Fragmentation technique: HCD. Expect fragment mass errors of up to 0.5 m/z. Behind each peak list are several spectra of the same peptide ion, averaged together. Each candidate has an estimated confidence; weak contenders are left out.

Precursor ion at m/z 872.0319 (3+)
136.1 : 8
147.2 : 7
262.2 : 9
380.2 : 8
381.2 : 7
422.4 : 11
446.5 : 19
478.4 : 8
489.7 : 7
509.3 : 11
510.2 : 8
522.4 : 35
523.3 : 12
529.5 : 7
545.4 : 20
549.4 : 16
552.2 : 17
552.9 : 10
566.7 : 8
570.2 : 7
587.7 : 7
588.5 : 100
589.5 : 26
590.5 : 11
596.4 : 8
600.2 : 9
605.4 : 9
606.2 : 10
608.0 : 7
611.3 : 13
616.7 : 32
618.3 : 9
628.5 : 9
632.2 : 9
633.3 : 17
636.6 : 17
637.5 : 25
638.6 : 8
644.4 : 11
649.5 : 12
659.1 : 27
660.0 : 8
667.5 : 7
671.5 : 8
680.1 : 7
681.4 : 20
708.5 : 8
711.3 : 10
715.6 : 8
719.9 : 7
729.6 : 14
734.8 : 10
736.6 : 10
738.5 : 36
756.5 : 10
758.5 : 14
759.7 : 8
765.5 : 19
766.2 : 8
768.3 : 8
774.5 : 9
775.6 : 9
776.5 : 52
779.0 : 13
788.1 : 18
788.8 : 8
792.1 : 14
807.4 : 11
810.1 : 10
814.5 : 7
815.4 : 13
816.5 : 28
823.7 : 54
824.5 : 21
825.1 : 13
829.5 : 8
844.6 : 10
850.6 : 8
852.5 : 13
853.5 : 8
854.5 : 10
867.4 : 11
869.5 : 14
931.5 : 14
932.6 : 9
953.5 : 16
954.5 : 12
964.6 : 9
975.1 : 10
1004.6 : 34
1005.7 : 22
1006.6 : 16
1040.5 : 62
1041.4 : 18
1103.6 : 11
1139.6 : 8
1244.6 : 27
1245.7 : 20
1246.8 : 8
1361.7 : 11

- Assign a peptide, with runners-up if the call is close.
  {"KGGHESDGYGDEENVSTSDQPYDK": "confident, 99%"}

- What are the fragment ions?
  y1 at 147.2; y2 at 262.2; y4 at 522.4; y6 at 765.5; y7 at 852.5; y8 at 953.5; y9 at 1040.5; y10 at 1139.6; y13^2 at 756.5; y23^3 at 829.5; b4 at 380.2; b5 at 509.3; b6 at 596.4; b7 at 711.3; b8 at 768.3; b9 at 931.5; b11 at 1103.6; b12^2 at 616.7; b13 at 1361.7; b13^2 at 681.4; b14^2 at 738.5; b15^2 at 788.1; b17^3 at 588.5; b23^3 at 823.7; b12-H2O^2 at 608.0; imm(Y) at 136.1; y4 M+1 at 523.3; y7 M+1 at 853.5; b9 M+1 at 932.6; y8 M+1 at 954.5; y9 M+1 at 1041.4

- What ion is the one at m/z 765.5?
  The signal at m/z 765.5 is annotated y6: the last 6 residues (DQPYDK), charge 1+.